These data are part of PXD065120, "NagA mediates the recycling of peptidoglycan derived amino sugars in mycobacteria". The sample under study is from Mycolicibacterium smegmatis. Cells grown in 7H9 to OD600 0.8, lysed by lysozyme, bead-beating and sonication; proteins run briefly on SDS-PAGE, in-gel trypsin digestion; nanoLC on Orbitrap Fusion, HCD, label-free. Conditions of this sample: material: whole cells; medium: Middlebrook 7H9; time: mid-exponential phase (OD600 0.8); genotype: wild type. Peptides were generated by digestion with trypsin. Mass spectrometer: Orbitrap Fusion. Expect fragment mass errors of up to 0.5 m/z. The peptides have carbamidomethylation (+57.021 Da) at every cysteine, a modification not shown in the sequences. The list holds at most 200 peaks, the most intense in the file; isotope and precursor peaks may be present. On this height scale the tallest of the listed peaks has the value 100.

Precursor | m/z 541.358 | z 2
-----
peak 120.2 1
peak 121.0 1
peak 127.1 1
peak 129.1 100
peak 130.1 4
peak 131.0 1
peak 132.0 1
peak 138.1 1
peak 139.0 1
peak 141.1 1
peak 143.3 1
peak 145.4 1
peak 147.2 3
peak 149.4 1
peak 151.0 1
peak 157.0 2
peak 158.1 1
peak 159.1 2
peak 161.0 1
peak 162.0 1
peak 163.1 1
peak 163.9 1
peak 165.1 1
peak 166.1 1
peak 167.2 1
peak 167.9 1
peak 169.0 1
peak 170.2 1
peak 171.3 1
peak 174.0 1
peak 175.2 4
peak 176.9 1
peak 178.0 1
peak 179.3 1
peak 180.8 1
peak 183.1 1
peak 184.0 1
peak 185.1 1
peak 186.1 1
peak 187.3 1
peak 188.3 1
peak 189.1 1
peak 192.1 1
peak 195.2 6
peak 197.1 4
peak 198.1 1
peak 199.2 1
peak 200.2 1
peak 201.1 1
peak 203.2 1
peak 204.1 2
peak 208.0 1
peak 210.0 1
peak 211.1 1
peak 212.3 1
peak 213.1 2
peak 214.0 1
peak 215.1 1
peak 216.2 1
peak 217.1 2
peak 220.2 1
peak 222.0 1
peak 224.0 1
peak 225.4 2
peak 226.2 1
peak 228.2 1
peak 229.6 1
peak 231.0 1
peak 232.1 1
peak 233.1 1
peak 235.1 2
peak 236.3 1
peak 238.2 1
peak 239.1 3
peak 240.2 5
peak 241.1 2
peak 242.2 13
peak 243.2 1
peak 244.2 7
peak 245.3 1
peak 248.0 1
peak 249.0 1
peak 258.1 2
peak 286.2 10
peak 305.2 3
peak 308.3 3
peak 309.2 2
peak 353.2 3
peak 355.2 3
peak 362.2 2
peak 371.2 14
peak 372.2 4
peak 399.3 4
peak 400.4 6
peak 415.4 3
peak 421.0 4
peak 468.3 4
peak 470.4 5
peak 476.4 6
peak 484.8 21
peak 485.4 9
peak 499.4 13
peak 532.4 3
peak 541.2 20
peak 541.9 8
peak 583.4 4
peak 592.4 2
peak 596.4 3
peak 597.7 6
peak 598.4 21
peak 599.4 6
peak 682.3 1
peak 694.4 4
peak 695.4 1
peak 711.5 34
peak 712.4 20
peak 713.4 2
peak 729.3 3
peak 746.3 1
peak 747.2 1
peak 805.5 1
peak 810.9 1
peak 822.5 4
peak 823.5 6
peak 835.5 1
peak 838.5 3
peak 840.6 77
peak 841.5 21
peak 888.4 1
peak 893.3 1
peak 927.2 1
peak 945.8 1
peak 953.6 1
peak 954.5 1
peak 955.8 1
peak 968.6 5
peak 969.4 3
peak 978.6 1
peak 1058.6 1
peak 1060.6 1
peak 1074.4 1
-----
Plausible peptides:
1) IKEIVVRPK (confidence 99%)
Elemental formula: C50H92N14O12; Theoretical neutral mass: 1080.7019 Da; Bond coverage: 8 of 8; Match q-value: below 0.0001; Observed mass: 1080.701 Da; Order not fixed by the main ion series: none
Peak annotations: 129.1 = y_1-18, 147.2 = y_1, 242.2 = b_2, 244.2 = y_2, 353.2 = b_3-18, 371.2 = b_3, 372.2 = b_3+i, 400.4 = y_3, 484.8 = y_8^2, 499.4 = y_4, 532.4 = p-18^2, 583.4 = b_5, 598.4 = y_5, 599.4 = y_5+i, 694.4 = y_6-17, 695.4 = y_6-17+i, 711.5 = y_6, 712.4 = y_6+i, 822.5 = y_7-18, 823.5 = y_7-17, 838.5 = b_7, 840.6 = y_7, 841.5 = y_7+i, 968.6 = y_8, 969.4 = y_8+i